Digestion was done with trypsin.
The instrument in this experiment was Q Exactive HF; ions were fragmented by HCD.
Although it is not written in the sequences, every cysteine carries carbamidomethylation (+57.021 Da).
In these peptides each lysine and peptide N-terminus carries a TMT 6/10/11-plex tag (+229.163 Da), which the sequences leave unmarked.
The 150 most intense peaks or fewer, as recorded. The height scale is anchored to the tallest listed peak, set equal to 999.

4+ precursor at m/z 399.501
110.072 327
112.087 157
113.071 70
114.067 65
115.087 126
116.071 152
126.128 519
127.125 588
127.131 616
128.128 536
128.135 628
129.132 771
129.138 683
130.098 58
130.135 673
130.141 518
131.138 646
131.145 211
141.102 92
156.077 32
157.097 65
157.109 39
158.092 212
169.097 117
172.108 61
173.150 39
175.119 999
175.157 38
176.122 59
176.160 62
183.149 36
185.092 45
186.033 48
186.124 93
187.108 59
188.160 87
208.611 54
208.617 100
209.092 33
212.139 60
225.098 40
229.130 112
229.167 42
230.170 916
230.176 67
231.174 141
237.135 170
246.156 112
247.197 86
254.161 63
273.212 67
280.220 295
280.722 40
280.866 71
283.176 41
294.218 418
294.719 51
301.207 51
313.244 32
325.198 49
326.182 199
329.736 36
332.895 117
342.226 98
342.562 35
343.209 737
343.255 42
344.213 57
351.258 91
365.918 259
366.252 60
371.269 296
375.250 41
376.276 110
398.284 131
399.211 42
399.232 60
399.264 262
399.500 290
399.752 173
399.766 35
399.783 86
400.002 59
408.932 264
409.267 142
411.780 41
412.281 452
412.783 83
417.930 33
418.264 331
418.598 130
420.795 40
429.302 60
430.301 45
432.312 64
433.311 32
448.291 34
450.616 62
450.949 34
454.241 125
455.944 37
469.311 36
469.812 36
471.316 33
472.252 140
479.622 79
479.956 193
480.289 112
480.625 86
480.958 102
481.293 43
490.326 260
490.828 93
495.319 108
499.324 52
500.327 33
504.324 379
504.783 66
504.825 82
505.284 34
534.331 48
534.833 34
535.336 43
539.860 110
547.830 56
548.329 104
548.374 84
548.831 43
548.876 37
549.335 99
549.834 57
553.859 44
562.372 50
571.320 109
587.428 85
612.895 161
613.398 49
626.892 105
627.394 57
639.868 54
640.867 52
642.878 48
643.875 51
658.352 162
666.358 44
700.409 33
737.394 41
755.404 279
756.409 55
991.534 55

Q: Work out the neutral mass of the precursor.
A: Subtract 1.00728 from the m/z and multiply the result by 4: 1593.975 Da.

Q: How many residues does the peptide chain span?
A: It has 10 residues.

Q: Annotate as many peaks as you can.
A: {"175.12": "y1 +R", "246.16": "y2 +A", "343.21": "y3 +P", "172.11": "y3^2+", "472.25": "y4 +E", "571.32": "y5 +V", "658.35": "y6 +S", "755.40": "y7 +P", "504.78": "y9^2+ +PR", "587.43": "b1 +K", "294.22": "b1^2+", "420.80": "b3^2+ +PR", "280.87": "b3^3+", "342.23": "b5^3+ +PS", "562.37": "b6^2+ +V", "375.25": "b6^3+", "626.89": "b7^2+ +E", "418.26": "b7^3+", "450.62": "b8^3+ +P", "157.11": "y1-H2O", "158.09": "y1-NH3", "229.13": "y2-NH3", "325.20": "y3-H2O", "326.18": "y3-NH3", "454.24": "y4-H2O", "737.39": "y7-H2O", "991.53": "y9-NH3", "412.28": "b3-NH3^2+", "504.32": "b5-NH3^2+", "553.86": "b6-NH3^2+", "399.50": "precursor^4+", "141.10": "internal PA-CO", "157.10": "internal PS-CO", "169.10": "internal PA", "185.09": "internal PS", "187.11": "internal SV", "254.16": "internal PR", "666.36": "internal PRPSVE", "112.09": "immonium R-NH3", "230.17": "whole tag", "126.13": "tag reporter", "127.13": "tag reporter", "127.13": "tag reporter", "128.13": "tag reporter", "128.14": "tag reporter", "129.13": "tag reporter", "129.14": "tag reporter", "130.14": "tag reporter", "130.14": "tag reporter", "131.14": "tag reporter", "131.15": "tag reporter", "176.12": "y1 13C", "231.17": "whole tag 13C", "294.72": "b1^2+ 13C", "342.56": "b5^3+ 13C", "344.21": "y3 13C", "399.75": "precursor^4+ 13C", "400.00": "precursor^4+ 13C2", "412.78": "b3-NH3^2+ 13C", "418.60": "b7^3+ 13C", "450.95": "b8^3+ 13C", "504.83": "b5-NH3^2+ 13C", "505.28": "y9^2+ 13C", "627.39": "b7^2+ 13C", "756.41": "y7 13C"}

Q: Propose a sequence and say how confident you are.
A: KPRPSVEPAR (confidence 0.99)

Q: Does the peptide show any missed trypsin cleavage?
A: Missed sites: 0.

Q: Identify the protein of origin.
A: Chromosome transmission fidelity protein 18 homolog (CHTF18, Q8WVB6), residues 324 to 333.

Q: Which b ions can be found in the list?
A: b1, b3, b5, b6, b7 and b8.